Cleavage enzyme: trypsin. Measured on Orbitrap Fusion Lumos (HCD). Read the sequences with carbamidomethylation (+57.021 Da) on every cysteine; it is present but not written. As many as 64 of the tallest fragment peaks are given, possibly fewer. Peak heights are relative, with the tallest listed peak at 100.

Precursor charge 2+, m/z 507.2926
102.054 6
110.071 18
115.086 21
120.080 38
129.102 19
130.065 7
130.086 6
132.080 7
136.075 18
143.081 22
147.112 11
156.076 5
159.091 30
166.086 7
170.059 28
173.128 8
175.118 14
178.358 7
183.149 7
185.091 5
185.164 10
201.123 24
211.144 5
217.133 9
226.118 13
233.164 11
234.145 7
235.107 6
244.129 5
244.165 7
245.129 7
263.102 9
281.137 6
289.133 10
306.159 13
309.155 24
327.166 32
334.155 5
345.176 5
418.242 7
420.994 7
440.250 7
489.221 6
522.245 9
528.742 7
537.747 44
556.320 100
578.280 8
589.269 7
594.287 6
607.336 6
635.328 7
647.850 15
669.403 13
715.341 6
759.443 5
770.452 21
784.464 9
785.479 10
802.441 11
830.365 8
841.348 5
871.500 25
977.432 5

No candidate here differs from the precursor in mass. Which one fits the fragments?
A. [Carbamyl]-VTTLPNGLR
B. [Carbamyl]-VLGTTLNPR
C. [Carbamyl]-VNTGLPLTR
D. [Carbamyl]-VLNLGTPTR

Answer: A
Totals of matched b and y ions: 8 for A, 3 for B, 3 for C and 3 for D.

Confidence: 0.85
Peak labels: y1 (175.118) | y5 (556.320) | y6 (669.403) | y7 (770.452) | y8 (871.500) | b1 (143.081) | b2 (244.129) | b3 (345.176) | b2-H2O (226.118) | b3-H2O (327.166) | b4-H2O (440.250) | a1 (115.086)